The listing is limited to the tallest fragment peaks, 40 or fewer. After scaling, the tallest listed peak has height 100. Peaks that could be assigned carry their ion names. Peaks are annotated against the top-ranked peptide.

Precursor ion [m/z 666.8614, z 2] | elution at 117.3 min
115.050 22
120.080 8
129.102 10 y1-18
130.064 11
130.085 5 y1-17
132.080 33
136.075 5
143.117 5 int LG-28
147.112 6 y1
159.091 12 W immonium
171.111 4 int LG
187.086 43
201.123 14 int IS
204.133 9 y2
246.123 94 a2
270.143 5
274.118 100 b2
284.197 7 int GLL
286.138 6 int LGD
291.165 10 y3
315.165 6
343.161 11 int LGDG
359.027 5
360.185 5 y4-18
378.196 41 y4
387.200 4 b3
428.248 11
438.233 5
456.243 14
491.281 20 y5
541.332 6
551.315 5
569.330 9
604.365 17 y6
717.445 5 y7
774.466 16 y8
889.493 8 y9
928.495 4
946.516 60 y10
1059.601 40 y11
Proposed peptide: SWLGDGLLISSGK (99%)
Molecular formula: C60H97N15O19; Precursor mass error: -0.2 ppm; Explained intensity: 73%; Bond coverage: 11 of 12; Measured neutral mass: 1331.708 Da; Order not shown by the fragments: S1-W2

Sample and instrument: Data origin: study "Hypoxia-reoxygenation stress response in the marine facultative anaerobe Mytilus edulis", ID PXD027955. The sample originates from Mytilus edulis. Recorded for this sample: material: digestive gland mitochondria; extract: phosphoprotein enrichment; treatment: hypoxia-reoxygenation (10 min anoxia, 15 min reoxygenation). Protease: trypsin. Acquisition instrument: Q Exactive.